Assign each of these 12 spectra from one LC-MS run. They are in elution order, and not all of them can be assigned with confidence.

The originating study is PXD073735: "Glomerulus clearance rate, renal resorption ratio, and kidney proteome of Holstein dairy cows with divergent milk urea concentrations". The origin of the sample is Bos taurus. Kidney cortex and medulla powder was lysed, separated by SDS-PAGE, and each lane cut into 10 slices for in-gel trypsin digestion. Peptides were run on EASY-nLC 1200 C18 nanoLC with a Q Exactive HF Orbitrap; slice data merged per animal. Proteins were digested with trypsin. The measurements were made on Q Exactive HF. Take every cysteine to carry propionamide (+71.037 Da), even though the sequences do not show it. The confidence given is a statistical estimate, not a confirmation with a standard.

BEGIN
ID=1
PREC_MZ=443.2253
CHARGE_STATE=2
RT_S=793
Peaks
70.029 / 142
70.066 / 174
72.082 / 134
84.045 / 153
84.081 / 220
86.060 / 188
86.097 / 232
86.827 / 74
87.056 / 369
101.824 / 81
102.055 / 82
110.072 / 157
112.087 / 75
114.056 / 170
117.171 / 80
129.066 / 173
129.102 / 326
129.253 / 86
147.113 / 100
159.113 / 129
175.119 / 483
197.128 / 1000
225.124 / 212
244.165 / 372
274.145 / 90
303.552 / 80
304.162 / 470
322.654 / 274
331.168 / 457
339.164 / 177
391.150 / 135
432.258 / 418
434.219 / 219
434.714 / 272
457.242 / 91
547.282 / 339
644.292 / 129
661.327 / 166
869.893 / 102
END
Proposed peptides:
- [-17.0265]-QINDKER (very high)
Modifications: cyclisation to pyroglutamate on the N-terminus | Error: +1.0 ppm | Cleavages seen: 5 of 6 | Species: Bos taurus
Fragment matches: 84.045 [a1], 84.081 [imm(K-17)], 86.097 [imm(L/I)], 87.056 [imm(N)], 102.055 [imm(E)], 112.087 [imm(R-17)], 175.119 [y1], 197.128 [a2], 225.124 [b2], 274.145 [y4^2], 304.162 [y2], 322.654 [y5-17^2], 331.168 [y5^2], 339.164 [b3], 432.258 [y3], 434.219 [precursor-18^2], 434.714 [precursor-17^2], 547.282 [y4], 661.327 [y5]

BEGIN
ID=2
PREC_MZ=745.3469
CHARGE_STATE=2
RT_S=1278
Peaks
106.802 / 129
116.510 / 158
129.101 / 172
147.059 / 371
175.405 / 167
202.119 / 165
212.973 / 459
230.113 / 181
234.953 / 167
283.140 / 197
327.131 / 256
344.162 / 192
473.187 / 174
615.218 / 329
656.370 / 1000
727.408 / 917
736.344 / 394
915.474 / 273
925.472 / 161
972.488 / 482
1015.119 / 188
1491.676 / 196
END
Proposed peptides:
- QTGGCGGMAPANVQK (high)
Modifications: only the fixed ones | Error: -1.4 ppm | Cleavages seen: 6 of 14 | Species: Bos taurus
Fragment matches: 129.101 [y1-18], 202.119 [a2], 230.113 [b2], 283.140 [int(PAN)], 327.131 [b4-17], 344.162 [b4], 615.218 [b7-17], 656.370 [y6], 727.408 [y7], 736.344 [precursor-18^2], 915.474 [y9], 972.488 [y10]

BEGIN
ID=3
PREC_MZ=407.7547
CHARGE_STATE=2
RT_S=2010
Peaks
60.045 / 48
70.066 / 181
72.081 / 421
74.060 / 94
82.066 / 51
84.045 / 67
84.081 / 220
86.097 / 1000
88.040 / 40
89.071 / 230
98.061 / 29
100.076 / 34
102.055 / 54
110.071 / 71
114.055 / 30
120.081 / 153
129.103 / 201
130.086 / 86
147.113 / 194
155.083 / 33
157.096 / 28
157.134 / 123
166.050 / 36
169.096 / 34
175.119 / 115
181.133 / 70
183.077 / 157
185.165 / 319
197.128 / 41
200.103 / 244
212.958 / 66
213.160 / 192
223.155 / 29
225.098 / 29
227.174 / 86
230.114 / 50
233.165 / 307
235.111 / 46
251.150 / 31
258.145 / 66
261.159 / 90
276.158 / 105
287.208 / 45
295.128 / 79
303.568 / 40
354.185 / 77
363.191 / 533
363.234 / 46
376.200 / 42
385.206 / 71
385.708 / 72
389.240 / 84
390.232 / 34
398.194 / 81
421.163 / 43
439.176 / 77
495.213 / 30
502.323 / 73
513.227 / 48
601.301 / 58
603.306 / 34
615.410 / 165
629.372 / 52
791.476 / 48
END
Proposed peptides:
- AQILLEK (moderate)
- AQLLLEK (very low)
Mass alone cannot separate the I and L versions.
Fragment matches under the best match: 84.045 [imm(E-18)], 84.081 [imm(K-17)], 86.097 [imm(L/I)], 102.055 [imm(E)], 129.103 [y1-18], 130.086 [y1-17], 147.113 [y1], 183.077 [b2-17], 200.103 [b2], 258.145 [y2-18], 276.158 [y2], 363.234 [y6-18^2], 389.240 [y3], 502.323 [y4], 615.410 [y5]

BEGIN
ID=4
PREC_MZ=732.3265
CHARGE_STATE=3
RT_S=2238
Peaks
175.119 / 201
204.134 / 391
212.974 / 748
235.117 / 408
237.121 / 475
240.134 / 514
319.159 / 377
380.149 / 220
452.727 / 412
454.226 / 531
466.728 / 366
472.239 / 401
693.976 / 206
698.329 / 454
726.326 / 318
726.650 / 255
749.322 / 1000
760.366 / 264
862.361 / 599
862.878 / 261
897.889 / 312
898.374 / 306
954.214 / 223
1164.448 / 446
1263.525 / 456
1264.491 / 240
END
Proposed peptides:
- [+42.0106]-TEKAPEPHVEEDDDELDGK (high)
Modifications: acetylation on the N-terminus | Error: +1.2 ppm | Cleavages seen: 7 of 18
Fragment matches: 204.134 [y2], 235.117 [int(PH)], 319.159 [y3], 454.226 [b4-18], 466.728 [b8^2], 472.239 [b4], 698.329 [b6], 726.326 [precursor-18^3], 726.650 [precursor-17^3], 749.322 [y13^2], 862.361 [y15^2], 897.889 [y16^2], 1164.448 [y10], 1263.525 [y11]

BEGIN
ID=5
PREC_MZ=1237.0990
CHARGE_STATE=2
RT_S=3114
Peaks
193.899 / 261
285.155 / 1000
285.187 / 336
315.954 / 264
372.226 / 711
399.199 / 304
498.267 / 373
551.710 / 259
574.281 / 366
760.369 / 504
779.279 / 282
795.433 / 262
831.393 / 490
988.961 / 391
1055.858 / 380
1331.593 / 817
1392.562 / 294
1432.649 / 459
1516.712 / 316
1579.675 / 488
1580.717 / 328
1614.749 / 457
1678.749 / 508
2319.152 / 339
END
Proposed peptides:
- VNAVNPTVVM[+15.9949]TPM[+15.9949]GQAAWSDPQK (high)
Modifications: oxidation on M10 and oxidation on M13 | Error: +2.3 ppm | Cleavages seen: 10 of 22 | Species: Bos taurus
Fragment matches: 285.155 [b3], 372.226 [y3], 399.199 [int(NAVN)], 498.267 [b5], 574.281 [y5], 760.369 [y6], 795.433 [b8], 831.393 [y7], 1331.593 [y12], 1432.649 [y13], 1579.675 [y14], 1614.749 [y15-64], 1678.749 [y15]

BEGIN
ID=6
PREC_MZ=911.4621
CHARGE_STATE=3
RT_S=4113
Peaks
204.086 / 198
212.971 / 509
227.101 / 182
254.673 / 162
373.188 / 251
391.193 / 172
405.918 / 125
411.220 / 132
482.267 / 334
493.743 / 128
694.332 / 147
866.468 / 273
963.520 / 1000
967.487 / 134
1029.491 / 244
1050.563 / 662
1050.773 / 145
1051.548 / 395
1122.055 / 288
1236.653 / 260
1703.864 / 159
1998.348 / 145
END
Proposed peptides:
- FGVSVGPEGQAPEAGLSVSPPELSVGHK (high)
Modifications: none | Error: -6.3 ppm | Cleavages seen: 7 of 27 | Species: Bos taurus
Fragment matches: 227.101 [int(PE)], 373.188 [b4-18], 391.193 [b4], 482.267 [y9^2], 866.468 [y8], 963.520 [y9], 1029.491 [b11], 1050.563 [y10], 1122.055 [y23^2], 1236.653 [y12], 1703.864 [y17]

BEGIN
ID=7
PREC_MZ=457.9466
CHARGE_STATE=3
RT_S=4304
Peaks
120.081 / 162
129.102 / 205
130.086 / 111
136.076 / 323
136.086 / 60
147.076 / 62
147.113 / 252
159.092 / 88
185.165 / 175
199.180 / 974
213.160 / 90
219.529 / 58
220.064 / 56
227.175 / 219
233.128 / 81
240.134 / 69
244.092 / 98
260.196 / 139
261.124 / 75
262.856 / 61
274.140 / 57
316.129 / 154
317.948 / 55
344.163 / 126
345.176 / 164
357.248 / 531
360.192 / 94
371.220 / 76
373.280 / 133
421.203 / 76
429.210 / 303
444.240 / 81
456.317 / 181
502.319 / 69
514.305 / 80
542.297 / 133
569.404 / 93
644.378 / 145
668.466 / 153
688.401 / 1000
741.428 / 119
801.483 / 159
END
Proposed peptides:
- SSVAVPYVIVPLK (very high)
Modifications: none | Error: +0.5 ppm | Cleavages seen: 9 of 12 | Species: Bos taurus
Fragment matches: 129.102 [y1-18], 130.086 [y1-17], 136.076 [imm(Y)], 147.076 [a2], 147.113 [y1], 260.196 [y2], 274.140 [b3], 345.176 [b4], 357.248 [y3], 360.192 [int(VPY)], 444.240 [b5], 456.317 [y4], 569.404 [y5], 668.466 [y6]

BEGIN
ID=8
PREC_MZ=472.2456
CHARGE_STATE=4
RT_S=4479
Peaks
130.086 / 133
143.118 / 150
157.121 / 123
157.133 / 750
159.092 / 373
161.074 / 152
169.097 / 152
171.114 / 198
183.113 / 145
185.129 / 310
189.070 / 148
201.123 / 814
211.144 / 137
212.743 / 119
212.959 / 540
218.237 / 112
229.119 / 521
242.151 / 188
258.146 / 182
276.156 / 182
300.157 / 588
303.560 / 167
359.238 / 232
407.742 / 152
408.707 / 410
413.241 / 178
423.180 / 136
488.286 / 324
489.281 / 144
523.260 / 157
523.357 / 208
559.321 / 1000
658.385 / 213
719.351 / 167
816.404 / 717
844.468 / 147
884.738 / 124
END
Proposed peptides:
- DLAIQLGMLDPAEKDEK (high)
Modifications: none | Error: +1.6 ppm | Cleavages seen: 6 of 16
Fragment matches: 130.086 [y1-17], 201.123 [a2], 229.119 [b2], 258.146 [y2-18], 276.156 [y2], 300.157 [b3], 408.707 [y7^2], 413.241 [b4], 719.351 [y6], 816.404 [y7]

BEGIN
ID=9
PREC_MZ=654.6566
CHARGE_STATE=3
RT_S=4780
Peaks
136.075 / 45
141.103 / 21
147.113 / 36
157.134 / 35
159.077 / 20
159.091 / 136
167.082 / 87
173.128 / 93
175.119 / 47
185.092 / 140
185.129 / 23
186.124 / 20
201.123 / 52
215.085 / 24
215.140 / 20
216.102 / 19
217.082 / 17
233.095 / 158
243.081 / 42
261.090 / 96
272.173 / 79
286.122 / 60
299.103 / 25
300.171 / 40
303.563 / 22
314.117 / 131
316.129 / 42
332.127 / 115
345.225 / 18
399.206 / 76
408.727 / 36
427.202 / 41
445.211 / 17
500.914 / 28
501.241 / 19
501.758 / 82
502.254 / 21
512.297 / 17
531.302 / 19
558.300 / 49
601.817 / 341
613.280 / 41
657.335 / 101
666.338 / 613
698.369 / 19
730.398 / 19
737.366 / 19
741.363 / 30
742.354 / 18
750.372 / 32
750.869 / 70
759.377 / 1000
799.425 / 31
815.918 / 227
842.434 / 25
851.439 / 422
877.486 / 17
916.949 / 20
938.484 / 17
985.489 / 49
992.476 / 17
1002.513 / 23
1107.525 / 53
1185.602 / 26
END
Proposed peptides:
- EMALWESLGETWTRPR (very high)
Modifications: none | Error: +0.7 ppm | Cleavages seen: 10 of 15 | Species: Bos taurus
Fragment matches: 157.134 [int(AL-28)], 159.091 [imm(W)], 173.128 [int(SL-28)], 175.119 [y1], 185.129 [int(AL)], 201.123 [int(SL)], 217.082 [int(ES)], 233.095 [a2], 243.081 [b2-18], 261.090 [b2], 272.173 [y2], 300.171 [int(LW)], 314.117 [b3-18], 316.129 [int(WE)], 332.127 [b3], 408.727 [y6^2], 427.202 [b4-18], 445.211 [b4], 501.758 [y8^2], 512.297 [y4-17], 558.300 [y9^2], 601.817 [y10^2], 613.280 [b5-18], 657.335 [y11-18^2], 666.338 [y11^2], 698.369 [y5-17], 750.372 [y12-18^2], 750.869 [y12-17^2], 759.377 [y12^2], 799.425 [y6-17], 815.918 [y13^2], 842.434 [y14-18^2], 851.439 [y14^2], 985.489 [y8-17], 1002.513 [y8], 1185.602 [y10-17]

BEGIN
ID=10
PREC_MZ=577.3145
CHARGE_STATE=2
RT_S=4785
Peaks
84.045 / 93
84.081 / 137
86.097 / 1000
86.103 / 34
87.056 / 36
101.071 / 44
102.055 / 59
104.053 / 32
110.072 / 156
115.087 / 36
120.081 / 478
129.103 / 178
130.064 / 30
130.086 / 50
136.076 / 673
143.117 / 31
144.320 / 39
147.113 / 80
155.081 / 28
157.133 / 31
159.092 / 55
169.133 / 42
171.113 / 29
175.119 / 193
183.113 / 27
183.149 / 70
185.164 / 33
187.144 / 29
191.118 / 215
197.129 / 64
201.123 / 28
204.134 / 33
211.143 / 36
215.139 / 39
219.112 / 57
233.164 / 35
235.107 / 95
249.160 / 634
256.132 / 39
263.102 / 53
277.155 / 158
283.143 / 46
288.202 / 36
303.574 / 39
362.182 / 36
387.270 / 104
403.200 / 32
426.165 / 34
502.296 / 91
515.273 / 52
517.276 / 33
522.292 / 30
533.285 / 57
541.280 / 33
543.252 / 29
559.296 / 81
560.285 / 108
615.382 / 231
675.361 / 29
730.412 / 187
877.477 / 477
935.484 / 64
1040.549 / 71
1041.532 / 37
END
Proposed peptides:
- LYFDLDVIR (very high)
Modifications: none | Error: -3.0 ppm | Cleavages seen: 8 of 8 | Species: Bos taurus
Fragment matches: 86.097 [imm(L/I)], 120.081 [imm(F)], 136.076 [imm(Y)], 175.119 [y1], 235.107 [int(FD-28)], 249.160 [a2], 263.102 [int(FD)], 277.155 [b2], 288.202 [y2], 387.270 [y3], 426.165 [int(YFD)], 502.296 [y4], 615.382 [y5], 730.412 [y6], 877.477 [y7], 1040.549 [y8]

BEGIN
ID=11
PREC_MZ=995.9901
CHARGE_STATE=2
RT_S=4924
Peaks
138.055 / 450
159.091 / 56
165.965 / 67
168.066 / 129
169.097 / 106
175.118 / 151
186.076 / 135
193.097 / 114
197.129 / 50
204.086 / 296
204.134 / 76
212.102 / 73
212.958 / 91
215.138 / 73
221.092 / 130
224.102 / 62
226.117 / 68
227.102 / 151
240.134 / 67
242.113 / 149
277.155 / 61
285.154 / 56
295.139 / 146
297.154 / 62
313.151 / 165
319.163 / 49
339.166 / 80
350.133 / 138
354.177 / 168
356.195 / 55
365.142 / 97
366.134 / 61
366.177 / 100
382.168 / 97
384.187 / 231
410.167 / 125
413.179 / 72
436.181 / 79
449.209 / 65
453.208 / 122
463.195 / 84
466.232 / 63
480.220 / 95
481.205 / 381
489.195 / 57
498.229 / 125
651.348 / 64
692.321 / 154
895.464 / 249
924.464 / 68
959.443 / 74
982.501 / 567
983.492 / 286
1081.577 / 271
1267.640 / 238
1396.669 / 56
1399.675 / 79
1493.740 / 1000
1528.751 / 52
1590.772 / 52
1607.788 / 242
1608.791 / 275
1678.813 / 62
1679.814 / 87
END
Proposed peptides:
- SGPAANPEWVSPFSFLER (very high)
Modifications: none | Error: +3.6 ppm | Cleavages seen: 11 of 17 | Species: Bos taurus
Fragment matches: 159.091 [imm(W)], 169.097 [int(PA)], 175.118 [y1], 212.102 [int(NP)], 224.102 [b3-18], 226.117 [int(GPA)], 227.102 [int(PE)], 240.134 [int(PAA)], 242.113 [b3], 285.154 [a4], 295.139 [b4-18], 297.154 [int(GPAA)], 313.151 [b4], 354.177 [int(PAAN)], 366.177 [b5-18], 384.187 [b5], 413.179 [int(PEW)], 480.220 [b6-18], 481.205 [b6-17], 498.229 [b6], 651.348 [y5], 895.464 [y7], 982.501 [y8], 1081.577 [y9], 1267.640 [y10], 1396.669 [y11], 1493.740 [y12], 1590.772 [y13-17], 1607.788 [y13], 1608.791 [y13 M+1], 1678.813 [y14], 1679.814 [y14 M+1]

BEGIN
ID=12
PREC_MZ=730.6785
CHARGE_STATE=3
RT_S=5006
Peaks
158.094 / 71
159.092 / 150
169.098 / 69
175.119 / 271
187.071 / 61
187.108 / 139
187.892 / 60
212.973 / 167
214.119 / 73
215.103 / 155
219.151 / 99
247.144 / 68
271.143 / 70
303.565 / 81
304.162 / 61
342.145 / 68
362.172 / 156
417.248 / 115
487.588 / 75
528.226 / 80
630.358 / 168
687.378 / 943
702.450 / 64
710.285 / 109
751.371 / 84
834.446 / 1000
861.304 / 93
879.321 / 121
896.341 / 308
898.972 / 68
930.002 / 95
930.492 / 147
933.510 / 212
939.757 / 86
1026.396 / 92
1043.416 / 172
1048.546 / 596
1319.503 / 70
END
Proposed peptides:
- VNSM[+15.9949]DFGEFVDVFGNVIER (very high)
Modifications: oxidation on M4 | Error: +1.7 ppm | Cleavages seen: 12 of 18 | Species: Bos taurus
Fragment matches: 158.094 [y1-17], 175.119 [y1], 187.071 [int(GE)], 187.108 [int(VD-28)], 214.119 [b2], 215.103 [int(VD)], 219.151 [int(FV-28)], 247.144 [int(FV)], 304.162 [y2], 362.172 [int(FVD)], 417.248 [y3], 630.358 [y5], 687.378 [y6], 710.285 [b6], 834.446 [y7], 879.321 [b8-17], 896.341 [b8], 933.510 [y8], 1026.396 [b9-17], 1043.416 [b9], 1048.546 [y9]